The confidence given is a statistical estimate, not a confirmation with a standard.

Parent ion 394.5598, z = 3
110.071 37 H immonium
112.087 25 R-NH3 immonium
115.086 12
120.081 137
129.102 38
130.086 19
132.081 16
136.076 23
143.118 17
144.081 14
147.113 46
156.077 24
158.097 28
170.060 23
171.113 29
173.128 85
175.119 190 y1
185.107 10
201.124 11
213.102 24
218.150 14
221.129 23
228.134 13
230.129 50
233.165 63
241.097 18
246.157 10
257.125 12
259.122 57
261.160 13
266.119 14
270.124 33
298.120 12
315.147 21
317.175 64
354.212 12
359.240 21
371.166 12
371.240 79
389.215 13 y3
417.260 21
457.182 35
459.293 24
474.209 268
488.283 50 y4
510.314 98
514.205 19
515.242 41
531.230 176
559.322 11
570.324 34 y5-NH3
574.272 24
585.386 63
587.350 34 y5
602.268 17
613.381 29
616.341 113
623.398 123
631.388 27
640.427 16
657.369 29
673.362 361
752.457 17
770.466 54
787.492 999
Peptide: KHSIEVVVDR
Certainty: 90%
Molecular formula: C51H88N16O16 | Precursor mass error: +1.0 ppm | Backbone bonds with an ion: 4 of 9 | Measured neutral mass: 1180.658 Da | Residues whose order the peaks leave open: K1-E5, V8-D9

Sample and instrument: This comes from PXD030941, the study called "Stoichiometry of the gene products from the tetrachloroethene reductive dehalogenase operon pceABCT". Peptides were produced with trypsin as the protease. Recorded on Orbitrap Exploris 480.